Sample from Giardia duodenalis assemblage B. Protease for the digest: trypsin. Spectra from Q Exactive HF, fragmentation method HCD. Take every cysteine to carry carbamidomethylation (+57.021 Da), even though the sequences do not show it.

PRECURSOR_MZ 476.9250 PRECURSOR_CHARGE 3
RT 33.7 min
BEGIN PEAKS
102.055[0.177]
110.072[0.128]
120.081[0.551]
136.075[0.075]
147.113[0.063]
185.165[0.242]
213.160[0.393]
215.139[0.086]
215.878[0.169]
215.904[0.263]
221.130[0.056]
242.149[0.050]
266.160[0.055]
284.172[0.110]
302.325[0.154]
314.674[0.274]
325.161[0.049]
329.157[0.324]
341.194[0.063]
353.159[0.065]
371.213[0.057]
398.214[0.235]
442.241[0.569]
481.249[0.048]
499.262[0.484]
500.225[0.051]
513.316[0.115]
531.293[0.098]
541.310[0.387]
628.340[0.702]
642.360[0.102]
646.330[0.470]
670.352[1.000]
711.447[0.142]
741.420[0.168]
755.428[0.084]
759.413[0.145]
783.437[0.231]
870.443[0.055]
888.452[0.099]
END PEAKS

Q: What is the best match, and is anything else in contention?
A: RGDIVEIFTGGHK
Confidence in the match: confident, 99%

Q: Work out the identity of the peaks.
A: 147.113 y1; 284.172 y2; 341.194 y3; 398.214 y4; 499.262 y5; 646.330 y6; 759.413 y7; 888.452 y8; 329.157 b3; 442.241 b4; 541.310 b5; 670.352 b6; 783.437 b7; 266.160 y2-H2O; 481.249 y5-H2O; 870.443 y8-H2O; 513.316 a5; 642.360 a6; 185.165 int. IV-CO; 213.160 int. IV; 353.159 int. TGGH; 102.055 Imm-E; 110.072 Imm-H; 120.081 Imm-F

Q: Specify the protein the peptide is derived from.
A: LSU ribosomal protein L24P/L26 (QR46_0972, A0A132NY48), residues 130 to 142.

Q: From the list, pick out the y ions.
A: y1, y2, y3, y4, y5, y6, y7 and y8.

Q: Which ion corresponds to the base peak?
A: The peak at m/z 670.352 is assigned to b6, which represents the first 6 residues (RGDIVE), charge 1+.